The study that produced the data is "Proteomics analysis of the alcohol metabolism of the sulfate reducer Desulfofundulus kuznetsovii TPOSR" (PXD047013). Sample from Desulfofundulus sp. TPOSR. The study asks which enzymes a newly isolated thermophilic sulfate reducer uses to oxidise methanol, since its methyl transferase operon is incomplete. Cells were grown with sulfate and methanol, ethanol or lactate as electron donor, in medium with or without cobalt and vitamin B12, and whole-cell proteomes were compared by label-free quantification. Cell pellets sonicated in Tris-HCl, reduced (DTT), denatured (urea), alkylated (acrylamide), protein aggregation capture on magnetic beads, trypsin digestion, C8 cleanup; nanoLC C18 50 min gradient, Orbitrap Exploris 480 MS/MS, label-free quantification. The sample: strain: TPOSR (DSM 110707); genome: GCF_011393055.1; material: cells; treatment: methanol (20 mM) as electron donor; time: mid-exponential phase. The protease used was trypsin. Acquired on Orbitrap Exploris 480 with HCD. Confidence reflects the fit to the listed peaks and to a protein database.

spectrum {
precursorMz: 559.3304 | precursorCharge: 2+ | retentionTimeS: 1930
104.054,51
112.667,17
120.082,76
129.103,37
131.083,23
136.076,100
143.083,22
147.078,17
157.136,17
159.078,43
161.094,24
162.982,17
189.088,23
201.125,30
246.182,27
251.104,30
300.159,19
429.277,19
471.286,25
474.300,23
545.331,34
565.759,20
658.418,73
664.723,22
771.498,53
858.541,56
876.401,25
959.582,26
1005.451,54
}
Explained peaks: 658.418 = y6, 858.541 = y8, 771.498 = y7, 159.078 = b2, 129.103 = y1-18, 545.331 = y5, 246.182 = y2, 959.582 = y9, 471.286 = y9-18^2, 131.083 = a2, 474.300 = y4, 300.159 = internal-IAD
Rank 1: TGTSLIADIVK
Probability correct: 0.99
PTMs: none
Monoisotopic mass: 1116.6390 Da
Bonds covered: 7 of 10
Precursor neutral mass: 1116.646 Da
Specificity: one end was not made by the enzyme